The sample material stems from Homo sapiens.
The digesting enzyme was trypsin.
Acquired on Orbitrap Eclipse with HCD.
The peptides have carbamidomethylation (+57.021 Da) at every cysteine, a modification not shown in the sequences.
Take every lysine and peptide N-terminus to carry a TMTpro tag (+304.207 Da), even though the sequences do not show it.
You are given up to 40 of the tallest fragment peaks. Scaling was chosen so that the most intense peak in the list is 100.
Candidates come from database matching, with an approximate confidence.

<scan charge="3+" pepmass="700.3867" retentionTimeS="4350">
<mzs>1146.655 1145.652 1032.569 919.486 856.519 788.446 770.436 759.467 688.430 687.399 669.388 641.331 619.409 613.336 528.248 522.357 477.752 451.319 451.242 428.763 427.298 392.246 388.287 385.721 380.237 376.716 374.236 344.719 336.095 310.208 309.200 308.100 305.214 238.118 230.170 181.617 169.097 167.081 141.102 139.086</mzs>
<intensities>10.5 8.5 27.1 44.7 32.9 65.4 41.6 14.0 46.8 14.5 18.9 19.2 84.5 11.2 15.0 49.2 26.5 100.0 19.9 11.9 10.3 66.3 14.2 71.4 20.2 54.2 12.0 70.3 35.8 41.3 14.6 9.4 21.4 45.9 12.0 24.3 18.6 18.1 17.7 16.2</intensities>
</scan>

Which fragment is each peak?
451.319 → y1 +K
522.357 → y2 +A
619.409 → y3 +P
310.208 → y3^2+
477.752 → y6^2+ +PAS[Phospho]
392.246 → b1 +S
687.399 → b4 +PPT
788.446 → b5 +T
919.486 → b6 +M
1032.569 → b7 +L
1145.652 → b8 +L
688.430 → y4-98
344.719 → y4-98^2+
759.467 → y5-98
380.237 → y5-98^2+
856.519 → y6-98
428.763 → y6-98^2+
669.388 → b4-18
770.436 → b5-18
141.102 → int. PA-28
169.097 → int. PA
336.095 → int. PAS[Phospho]
528.248 → int. PPTTM
641.331 → int. PPTTML
305.214 → whole tag
1146.655 → b8 iso1

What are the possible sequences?
#1 SPPTTMLLPAS[Phospho]PAK 0.99

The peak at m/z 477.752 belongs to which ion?
The m/z 477.752 peak is y6^2+, meaning the last 6 residues (PASPAK), charge 2+.

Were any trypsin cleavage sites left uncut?
None.

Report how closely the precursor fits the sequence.
The deviation from the calculated m/z of 700.3871 is -0.6 ppm.